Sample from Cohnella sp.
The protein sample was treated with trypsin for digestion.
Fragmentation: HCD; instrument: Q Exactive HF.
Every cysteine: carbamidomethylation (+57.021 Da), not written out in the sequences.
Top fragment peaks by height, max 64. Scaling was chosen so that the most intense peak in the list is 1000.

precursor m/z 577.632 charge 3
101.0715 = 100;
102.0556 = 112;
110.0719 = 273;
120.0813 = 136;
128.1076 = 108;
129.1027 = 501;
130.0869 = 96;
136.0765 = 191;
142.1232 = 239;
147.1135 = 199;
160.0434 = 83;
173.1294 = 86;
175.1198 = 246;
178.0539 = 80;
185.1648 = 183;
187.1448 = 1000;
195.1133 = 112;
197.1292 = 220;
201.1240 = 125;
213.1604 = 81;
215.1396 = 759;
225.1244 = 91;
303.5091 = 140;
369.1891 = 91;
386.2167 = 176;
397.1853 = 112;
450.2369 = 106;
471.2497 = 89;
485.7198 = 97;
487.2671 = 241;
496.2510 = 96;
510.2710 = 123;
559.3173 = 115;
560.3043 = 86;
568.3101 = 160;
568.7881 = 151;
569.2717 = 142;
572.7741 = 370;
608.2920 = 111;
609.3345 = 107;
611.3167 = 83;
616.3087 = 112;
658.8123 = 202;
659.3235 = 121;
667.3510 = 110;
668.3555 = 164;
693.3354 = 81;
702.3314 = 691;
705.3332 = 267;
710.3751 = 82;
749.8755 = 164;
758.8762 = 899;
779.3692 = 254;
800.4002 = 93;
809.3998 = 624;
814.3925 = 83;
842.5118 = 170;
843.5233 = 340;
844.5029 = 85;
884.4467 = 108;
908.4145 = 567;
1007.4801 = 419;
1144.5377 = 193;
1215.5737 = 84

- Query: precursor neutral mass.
  The value is 1729.874 Da, the product of (m/z − 1.00728) and 3.

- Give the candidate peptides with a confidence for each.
  ITISTAHVEYETPNR
Confidence: 0.99

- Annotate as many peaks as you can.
  Imm-E = 102.0556, Imm-H = 110.0719, Imm-Y = 136.0765, int IS-CO = 173.1294, y(1) = 175.1198, a(2) = 187.1448, b(2)-H2O = 197.1292, int IS = 201.1240, b(2) = 215.1396, y(3)-NH3 = 369.1891, y(3) = 386.2167, int STAH = 397.1853, y(4) = 487.2671, y(9)^2 = 572.7741, y(10)^2 = 608.2920, y(5) = 616.3087, y(11)^2 = 658.8123, y(12)-H2O^2 = 693.3354, y(12)^2 = 702.3314, y(13)-H2O^2 = 749.8755, y(13)^2 = 758.8762, y(6) = 779.3692, y(14)-H2O^2 = 800.4002, y(14)^2 = 809.3998, y(7) = 908.4145, y(8) = 1007.4801, y(9) = 1144.5377, y(10) = 1215.5737

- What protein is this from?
  Elongation factor Tu (tuf, A0A3D9HUE5, Cohnella phaseoli), residues 62 to 76; the same sequence is also encoded elsewhere (other genes: 1).

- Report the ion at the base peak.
  The annotation at m/z 187.1448 is a(2), which stands for the first 2 residues (IT), charge 1+, minus CO.

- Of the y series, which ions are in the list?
  y1, y3, y4, y5, y6, y7, y8, y9, y10, y11, y12, y13 and y14.

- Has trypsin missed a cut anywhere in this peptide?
  None.